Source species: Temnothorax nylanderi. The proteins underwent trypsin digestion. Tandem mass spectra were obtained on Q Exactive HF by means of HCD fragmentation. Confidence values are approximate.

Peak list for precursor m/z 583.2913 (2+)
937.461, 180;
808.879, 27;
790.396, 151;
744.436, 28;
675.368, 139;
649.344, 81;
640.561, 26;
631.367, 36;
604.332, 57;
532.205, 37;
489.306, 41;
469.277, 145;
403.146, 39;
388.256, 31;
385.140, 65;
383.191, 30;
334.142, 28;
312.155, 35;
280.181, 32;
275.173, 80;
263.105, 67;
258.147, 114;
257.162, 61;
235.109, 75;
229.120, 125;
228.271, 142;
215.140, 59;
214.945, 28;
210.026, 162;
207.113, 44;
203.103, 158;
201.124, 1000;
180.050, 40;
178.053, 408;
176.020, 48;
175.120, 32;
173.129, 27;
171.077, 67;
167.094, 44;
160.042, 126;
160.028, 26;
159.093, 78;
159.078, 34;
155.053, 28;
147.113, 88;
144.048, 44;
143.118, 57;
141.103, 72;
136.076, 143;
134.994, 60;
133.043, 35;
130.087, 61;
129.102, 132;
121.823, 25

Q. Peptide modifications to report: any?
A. No, nothing to report.

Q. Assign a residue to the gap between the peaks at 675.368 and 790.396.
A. Observed difference: 115.028. Matching residue: aspartate (D). Residue mass: 115.027.

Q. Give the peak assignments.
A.
y1-H2O: 129.102
y1-NH3: 130.087
y1: 147.113
a2: 201.124
internal TI: 215.140
b2: 229.120
internal FD-CO: 235.109
y2-H2O: 257.162
y2-NH3: 258.147
internal FD: 263.105
y2: 275.173
internal FDA: 334.142
y3: 388.256
internal DADT: 403.146
y4: 489.306
y5: 604.332
y6: 675.368
y7: 790.396
y8: 937.461

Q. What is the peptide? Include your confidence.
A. DIFDADTIQK, probability 99%

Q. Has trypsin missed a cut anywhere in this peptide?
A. Missed sites: 0.

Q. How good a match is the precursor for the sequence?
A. The theoretical value, m/z 583.2904, yields a relative error of +1.5 ppm.

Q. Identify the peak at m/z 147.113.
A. m/z 147.113, ion y1, the last residue (K), charge 1+.

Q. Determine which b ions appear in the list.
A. b2.